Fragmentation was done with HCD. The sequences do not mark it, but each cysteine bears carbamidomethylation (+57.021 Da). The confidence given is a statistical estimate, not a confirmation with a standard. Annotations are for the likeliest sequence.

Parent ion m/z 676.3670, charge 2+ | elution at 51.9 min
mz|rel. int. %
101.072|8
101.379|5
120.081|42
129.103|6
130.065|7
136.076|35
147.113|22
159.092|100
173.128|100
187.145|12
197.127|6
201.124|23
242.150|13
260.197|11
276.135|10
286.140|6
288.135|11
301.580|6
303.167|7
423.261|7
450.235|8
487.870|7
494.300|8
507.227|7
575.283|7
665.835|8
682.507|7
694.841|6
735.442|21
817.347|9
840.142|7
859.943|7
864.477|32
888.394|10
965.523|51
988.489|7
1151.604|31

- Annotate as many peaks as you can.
  y1 147.113
y2 260.197
y3 423.261
y4 494.300
y6 735.442
y7 864.477
y8 965.523
y9 1151.604
b2 201.124
y1-H2O 129.103
y5-NH3++ 303.167
a2 173.128
LQ internal 242.150
WT internal 288.135
imm(Q) 101.072
imm(Y) 136.076
imm(W) 159.092

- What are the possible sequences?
  SIWTELQAYIK - very strong, 99%

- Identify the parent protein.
  Adenylyl cyclase-associated protein 1 (CAP1, Q01518), residues 188 to 198.

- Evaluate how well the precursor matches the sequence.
  The calculated m/z comes out at 676.3665, for an error of +0.8 ppm.